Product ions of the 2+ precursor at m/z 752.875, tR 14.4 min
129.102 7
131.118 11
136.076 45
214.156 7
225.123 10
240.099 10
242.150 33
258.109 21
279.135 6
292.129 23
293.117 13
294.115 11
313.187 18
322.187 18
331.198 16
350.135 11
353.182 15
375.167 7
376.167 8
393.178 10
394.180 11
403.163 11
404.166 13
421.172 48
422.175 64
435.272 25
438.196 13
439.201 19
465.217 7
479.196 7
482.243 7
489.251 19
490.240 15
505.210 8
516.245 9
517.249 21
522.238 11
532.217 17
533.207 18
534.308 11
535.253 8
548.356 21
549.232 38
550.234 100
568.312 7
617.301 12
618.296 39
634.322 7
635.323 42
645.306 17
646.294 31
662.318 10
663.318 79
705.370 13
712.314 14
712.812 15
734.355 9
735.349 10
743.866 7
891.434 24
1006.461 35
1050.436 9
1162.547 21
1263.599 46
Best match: LQTGVDGEGNPVYR [90%]
Molecular formula: C64H101N19O23
Bonds covered: 6 of 13
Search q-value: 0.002
Measured neutral mass: 1503.735 Da
Termini: one end was not made by the enzyme
Assigned peaks: {"534.31": "y4+", "705.37": "y6+", "891.43": "y8+", "1006.46": "y9+", "1162.55": "y11+", "1263.60": "y12+", "242.15": "b2+", "225.12": "b2-NH3+", "214.16": "a2+", "743.87": "precursor-H2O++", "136.08": "imm(Y)"}

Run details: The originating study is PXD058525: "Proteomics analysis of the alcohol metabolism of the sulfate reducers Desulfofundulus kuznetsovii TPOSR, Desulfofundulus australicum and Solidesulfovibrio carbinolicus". Recorded for this sample: organism: Desulfofundulus kuznetsovii; strain: TPOSR; material: cells; genotype: wild type; treatment: electron donor: lactate (control); dose: 20 mM; time: mid-exponential phase; setting: 55 °C. Digestion enzyme: trypsin. Run on Orbitrap Exploris 480, fragmented with HCD.